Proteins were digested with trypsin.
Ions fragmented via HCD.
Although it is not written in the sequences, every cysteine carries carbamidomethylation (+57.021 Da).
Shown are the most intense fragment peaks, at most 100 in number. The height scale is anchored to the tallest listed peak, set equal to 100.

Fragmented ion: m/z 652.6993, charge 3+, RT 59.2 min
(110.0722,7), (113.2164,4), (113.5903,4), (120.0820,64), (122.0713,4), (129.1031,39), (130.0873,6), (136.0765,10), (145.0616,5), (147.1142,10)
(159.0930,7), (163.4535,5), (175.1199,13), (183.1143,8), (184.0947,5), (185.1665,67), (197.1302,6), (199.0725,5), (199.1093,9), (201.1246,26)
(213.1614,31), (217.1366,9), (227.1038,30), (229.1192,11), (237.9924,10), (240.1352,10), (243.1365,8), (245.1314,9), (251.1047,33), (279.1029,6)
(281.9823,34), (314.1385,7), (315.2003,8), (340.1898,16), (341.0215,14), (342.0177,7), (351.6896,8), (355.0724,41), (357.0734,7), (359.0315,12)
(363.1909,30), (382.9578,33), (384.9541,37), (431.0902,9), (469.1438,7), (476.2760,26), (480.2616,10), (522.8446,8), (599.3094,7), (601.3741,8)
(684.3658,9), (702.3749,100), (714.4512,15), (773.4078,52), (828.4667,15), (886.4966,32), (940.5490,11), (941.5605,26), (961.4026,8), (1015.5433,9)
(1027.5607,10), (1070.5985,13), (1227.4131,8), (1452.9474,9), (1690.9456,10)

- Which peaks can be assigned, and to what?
  y1+ 147.1142 | y3+ 363.1909 | y4+ 476.2760 | y6+ 702.3749 | y6++ 351.6896 | y7+ 773.4078 | y8+ 886.4966 | y9+ 1015.5433 | b2+ 213.1614 | b7+ 828.4667 | b8+ 941.5605 | b9+ 1070.5985 | y1-H2O+ 129.1031 | y1-NH3+ 130.0873 | y6-H2O+ 684.3658 | a2+ 185.1665 | int. LS-H2O 183.1143 | int. PE-CO 199.1093 | int. LS 201.1246 | int. PF-CO 217.1366 | int. PE 227.1038 | int. LE 243.1365 | int. PF 245.1314 | int. PEL 340.1898 | immonium F 120.0820

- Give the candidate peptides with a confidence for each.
    VLEKPFNLEIAPELSEK | near certain

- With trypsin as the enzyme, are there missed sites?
  Missed sites: 0.

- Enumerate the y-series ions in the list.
  y1, y3, y4, y6, y7, y8 and y9.